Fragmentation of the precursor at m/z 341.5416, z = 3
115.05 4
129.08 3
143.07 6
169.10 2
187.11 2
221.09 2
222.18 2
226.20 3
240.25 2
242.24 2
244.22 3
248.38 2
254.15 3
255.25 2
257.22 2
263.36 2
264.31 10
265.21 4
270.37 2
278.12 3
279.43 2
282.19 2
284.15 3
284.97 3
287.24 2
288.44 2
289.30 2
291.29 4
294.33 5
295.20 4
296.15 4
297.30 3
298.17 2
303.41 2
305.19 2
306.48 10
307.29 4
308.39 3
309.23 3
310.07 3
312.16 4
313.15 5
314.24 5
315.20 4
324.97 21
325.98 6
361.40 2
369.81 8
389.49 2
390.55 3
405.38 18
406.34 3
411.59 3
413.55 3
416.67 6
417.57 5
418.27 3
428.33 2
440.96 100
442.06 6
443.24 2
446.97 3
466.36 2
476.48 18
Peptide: AAAAAPKPAVR
Est. probability: 0.95
Lower-ranked matches: nothing close
Modified residues: none
Monoisotopic mass: 1021.6033 Da
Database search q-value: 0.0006
Labelled peaks: y7^2+ 369.81 | y8^2+ 405.38 | y9^2+ 440.96 | y10^2+ 476.48

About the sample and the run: This sample is of Trypanosoma cruzi Dm28c origin. Recorded for this sample: strain: Dm28c; treatment: pull-down bait TceIF4AIII. The digest was prepared with trypsin. Mass spectrometer: LTQ Orbitrap XL ETD. Fragment m/z values are accurate only to about 0.5.